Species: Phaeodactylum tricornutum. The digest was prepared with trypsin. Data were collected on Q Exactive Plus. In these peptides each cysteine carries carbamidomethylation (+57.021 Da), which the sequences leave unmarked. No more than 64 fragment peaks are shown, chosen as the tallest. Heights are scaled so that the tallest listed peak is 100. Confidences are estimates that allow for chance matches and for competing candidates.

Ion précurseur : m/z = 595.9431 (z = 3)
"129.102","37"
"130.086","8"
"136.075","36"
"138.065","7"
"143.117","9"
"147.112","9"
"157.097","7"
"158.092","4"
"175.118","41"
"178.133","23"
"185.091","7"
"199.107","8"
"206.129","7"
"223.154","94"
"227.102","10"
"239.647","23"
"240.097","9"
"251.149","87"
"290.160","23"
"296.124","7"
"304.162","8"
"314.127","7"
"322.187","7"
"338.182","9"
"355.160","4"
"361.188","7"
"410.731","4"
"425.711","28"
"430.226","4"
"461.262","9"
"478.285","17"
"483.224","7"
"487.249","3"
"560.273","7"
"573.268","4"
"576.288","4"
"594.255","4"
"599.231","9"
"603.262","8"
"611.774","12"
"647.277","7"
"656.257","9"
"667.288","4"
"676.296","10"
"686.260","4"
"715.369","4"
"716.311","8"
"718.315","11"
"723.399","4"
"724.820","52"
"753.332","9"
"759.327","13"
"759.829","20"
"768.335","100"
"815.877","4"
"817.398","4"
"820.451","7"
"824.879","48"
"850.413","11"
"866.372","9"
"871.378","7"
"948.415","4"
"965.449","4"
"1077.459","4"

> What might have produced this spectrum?
HLSPEQEDEQDFRR, very high

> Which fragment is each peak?
157.097 is internal SP-CO; 158.092 is y1-NH3; 175.118 is y1; 185.091 is internal SP; 199.107 is internal PE-CO; 223.154 is a2; 227.102 is internal PE; 239.647 is y3 2+; 251.149 is b2; 338.182 is b3; 355.160 is internal PEQ; 361.188 is y5 2+; 425.711 is y6 2+; 461.262 is y3-NH3; 478.285 is y3; 483.224 is y7 2+; 576.288 is y4-NH3; 599.231 is internal PEQED; 603.262 is y9-NH3 2+; 611.774 is y9 2+; 667.288 is y10-H2O 2+; 676.296 is y10 2+; 716.311 is y11-NH3 2+; 724.820 is y11 2+; 759.327 is y12-H2O 2+; 759.829 is y12-NH3 2+; 768.335 is y12 2+; 815.877 is y13-H2O 2+; 824.879 is y13 2+; 850.413 is y6; 948.415 is y7-NH3; 1077.459 is y8-NH3

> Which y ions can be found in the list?
y1, y3, y5, y6, y7, y9, y10, y11, y12 and y13.

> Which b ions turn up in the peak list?
b2 and b3.